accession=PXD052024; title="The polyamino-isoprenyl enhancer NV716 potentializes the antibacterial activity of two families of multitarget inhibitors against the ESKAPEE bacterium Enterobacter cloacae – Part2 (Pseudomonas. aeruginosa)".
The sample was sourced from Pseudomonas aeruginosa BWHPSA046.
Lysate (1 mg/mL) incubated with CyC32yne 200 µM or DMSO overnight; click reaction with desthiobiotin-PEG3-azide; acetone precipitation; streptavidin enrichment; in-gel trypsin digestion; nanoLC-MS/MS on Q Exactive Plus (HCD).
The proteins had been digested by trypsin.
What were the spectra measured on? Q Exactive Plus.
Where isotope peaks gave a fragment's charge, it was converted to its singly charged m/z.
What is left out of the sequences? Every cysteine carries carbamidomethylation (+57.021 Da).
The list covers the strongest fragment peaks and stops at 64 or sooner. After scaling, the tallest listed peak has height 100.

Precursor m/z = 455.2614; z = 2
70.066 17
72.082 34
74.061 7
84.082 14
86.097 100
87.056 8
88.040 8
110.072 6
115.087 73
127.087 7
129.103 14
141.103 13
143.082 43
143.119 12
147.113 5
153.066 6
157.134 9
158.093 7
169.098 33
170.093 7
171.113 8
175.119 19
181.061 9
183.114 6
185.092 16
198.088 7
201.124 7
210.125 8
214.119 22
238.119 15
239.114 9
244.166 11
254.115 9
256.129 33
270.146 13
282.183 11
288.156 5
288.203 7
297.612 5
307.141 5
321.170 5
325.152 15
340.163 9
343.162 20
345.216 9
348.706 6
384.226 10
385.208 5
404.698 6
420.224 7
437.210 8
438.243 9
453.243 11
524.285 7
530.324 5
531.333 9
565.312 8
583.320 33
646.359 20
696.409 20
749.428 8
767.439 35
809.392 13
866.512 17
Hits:
- (carb)-VAITHTPK (prob. 75%)
Observed mass: 908.508 Da
Peak identities: 147.113 [y_1], 244.166 [y_2], 345.216 [y_3], 583.320 [y_5], 696.409 [y_6], 348.706 [y_6++], 767.439 [y_7], 384.226 [y_7++], 143.082 [b_1], 214.119 [b_2], 565.312 [b_5], 129.103 [y_1-H2O], 749.428 [y_7-H2O], 115.087 [a_1], 239.114 [internal TH], 340.163 [internal THT], 70.066 [imm(P)], 72.082 [imm(V)], 74.061 [imm(T)], 84.082 [imm(K-NH3)], 86.097 [imm(L/I)], 110.072 [imm(H)]